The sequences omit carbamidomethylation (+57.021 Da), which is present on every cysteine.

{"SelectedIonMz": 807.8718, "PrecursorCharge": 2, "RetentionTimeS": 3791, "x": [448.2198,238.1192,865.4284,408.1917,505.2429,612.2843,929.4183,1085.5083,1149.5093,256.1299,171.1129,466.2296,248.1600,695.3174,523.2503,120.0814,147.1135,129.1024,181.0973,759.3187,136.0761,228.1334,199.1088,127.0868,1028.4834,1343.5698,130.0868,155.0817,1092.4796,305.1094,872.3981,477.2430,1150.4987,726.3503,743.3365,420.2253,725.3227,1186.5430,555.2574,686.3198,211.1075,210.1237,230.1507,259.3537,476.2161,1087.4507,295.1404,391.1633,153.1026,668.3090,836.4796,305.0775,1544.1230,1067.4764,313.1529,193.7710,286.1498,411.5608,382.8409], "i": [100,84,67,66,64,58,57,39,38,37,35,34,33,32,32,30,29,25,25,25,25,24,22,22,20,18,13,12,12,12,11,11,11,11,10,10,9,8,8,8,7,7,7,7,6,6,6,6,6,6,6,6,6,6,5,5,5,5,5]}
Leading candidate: [Gln->pyro-Glu]-QVGPTGYGLM[Oxidation]GFCTK, confident, 99%
PTMs: cyclisation to pyroglutamate on the N-terminus and oxidation on M10; Explained intensity: 86%; Backbone bonds with an ion: 11 of 14; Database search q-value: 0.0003; Precursor neutral mass: 1613.729 Da; Order taken from the database: Q1-V2, G3-T5
Explained peaks: 120.0814 = imm. F | 127.0868 = int. GP-CO | 129.1024 = y1-H2O | 130.0868 = y1-NH3 | 136.0761 = imm. Y | 147.1135 = y1 | 155.0817 = int. GP | 171.1129 = int. GL | 181.0973 = int. PT-H2O | 199.1088 = int. PT | 211.1075 = b2 | 230.1507 = y2-H2O | 238.1192 = int. GPT-H2O | 248.1600 = y2 | 256.1299 = int. GPT | 313.1529 = int. GPTG | 391.1633 = y3-NH3 | 408.1917 = y3 | 448.2198 = b5-H2O | 466.2296 = b5 | 476.2161 = int. PTGYG | 505.2429 = b6-H2O | 523.2503 = b6 | 555.2574 = y4 | 612.2843 = y5 | 668.3090 = b7-H2O | 686.3198 = b7 | 695.3174 = y6-CH4SO | 725.3227 = b8-H2O | 743.3365 = b8 | 759.3187 = y6 | 865.4284 = y8-CH4SO | 872.3981 = y7 | 929.4183 = y8 | 1028.4834 = y9-CH4SO | 1085.5083 = y10-CH4SO | 1092.4796 = y9 | 1149.5093 = y10

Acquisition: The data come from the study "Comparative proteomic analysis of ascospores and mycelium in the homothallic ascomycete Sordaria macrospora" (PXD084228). The sample under study is from Sordaria macrospora. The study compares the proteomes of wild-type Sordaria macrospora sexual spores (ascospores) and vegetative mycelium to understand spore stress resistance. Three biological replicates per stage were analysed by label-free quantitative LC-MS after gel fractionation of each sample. Experimental condition: genotype: wild type; medium: SWG medium. The proteins underwent trypsin digestion. The peptide ions were fragmented by HCD; the mass spectrometer was Q Exactive HF.